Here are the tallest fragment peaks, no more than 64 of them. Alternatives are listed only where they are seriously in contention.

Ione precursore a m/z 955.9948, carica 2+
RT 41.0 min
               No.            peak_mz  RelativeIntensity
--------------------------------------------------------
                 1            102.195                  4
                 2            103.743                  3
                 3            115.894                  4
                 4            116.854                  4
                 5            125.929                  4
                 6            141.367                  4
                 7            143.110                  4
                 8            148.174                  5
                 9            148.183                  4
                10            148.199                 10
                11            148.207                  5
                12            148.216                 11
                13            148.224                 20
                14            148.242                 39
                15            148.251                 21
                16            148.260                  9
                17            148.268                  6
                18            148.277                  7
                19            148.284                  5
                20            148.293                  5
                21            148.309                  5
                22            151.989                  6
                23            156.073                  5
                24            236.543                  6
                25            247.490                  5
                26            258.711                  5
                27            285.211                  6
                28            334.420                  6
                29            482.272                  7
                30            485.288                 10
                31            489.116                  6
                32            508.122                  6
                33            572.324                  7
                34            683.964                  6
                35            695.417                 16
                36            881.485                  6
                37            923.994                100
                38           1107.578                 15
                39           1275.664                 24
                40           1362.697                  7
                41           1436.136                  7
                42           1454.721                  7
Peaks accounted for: 482.272 is y4-NH3; 485.288 is b3-CH4SO; 572.324 is b4-CH4SO; 695.417 is y6; 881.485 is y8; 923.994 is prec-CH4SO 2+; 1107.578 is y10; 1275.664 is y12; 1362.697 is y13
Assignment: [TMT6plex]-M[Oxidation]ATSPAPEGEPVPQVR
Estimated probability: 90%
Modified residues: a TMT 6/10/11-plex tag on the N-terminus and oxidation on M1 | Formula: C79[13C]4H136N21[15N]O27S | Precursor error: -1.0 ppm | Explained intensity: 44% | Observed mass: 1909.975 Da

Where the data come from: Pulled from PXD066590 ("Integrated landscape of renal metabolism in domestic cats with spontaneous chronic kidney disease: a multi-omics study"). The sample was obtained from Felis catus. Sample conditions: material: kidney cortex. Digestion of the proteins employed trypsin. Instrument of acquisition: Orbitrap Fusion Lumos.